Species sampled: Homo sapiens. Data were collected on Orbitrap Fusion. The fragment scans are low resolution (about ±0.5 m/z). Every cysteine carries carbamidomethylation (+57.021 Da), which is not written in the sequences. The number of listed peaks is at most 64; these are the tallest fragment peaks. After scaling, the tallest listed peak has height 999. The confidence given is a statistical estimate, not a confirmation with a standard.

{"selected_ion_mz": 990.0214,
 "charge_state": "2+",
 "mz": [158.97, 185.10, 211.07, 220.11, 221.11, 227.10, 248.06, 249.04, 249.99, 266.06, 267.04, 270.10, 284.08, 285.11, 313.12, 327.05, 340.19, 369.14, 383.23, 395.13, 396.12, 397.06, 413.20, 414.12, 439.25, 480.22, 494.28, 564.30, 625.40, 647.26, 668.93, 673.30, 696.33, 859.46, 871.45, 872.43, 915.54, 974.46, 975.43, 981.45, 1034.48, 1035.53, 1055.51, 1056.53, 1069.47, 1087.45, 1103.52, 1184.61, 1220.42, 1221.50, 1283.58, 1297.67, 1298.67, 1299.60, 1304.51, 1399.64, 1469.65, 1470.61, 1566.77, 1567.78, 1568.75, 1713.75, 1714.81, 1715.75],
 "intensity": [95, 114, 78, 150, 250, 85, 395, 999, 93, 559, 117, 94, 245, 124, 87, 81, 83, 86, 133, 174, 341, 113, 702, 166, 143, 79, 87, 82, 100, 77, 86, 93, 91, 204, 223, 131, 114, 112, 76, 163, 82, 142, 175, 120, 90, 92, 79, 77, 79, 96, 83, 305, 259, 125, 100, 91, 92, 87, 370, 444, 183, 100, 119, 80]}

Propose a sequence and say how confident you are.
QHFPATPLLDYALEVEK[+8.0142] (confidence 99%)

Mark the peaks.
248.06  b2-H2O
249.04  b2-NH3
266.06  b2
284.08  y2
383.23  y3
395.13  b3-H2O
396.12  b3-NH3
397.06  b3-NH3 M+1
413.20  b3
414.12  b3 M+1
494.28  y4-H2O
564.30  b5-NH3
625.40  y5
696.33  y6
859.46  y7
974.46  y8
975.43  y8 M+1
1069.47  y9-H2O
1087.45  y9
1103.52  b10-NH3
1283.58  b11
1297.67  y11
1298.67  y11 M+1
1469.65  y13
1470.61  y13 M+1
1566.77  y14
1567.78  y14 M+1
1713.75  y15
1714.81  y15 M+1

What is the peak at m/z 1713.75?
The peak at m/z 1713.75 comes from y15, that is, the last 15 residues (FPATPLLDYALEVEK), charge 1+.

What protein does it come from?
ATP-citrate synthase (ACLY, P53396), residues 996 to 1012.

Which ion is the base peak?
m/z 249.04 is assigned as b2-NH3, that is, the first 2 residues (QH), charge 1+ after loss of ammonia.

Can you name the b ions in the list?
b2, b3 and b11.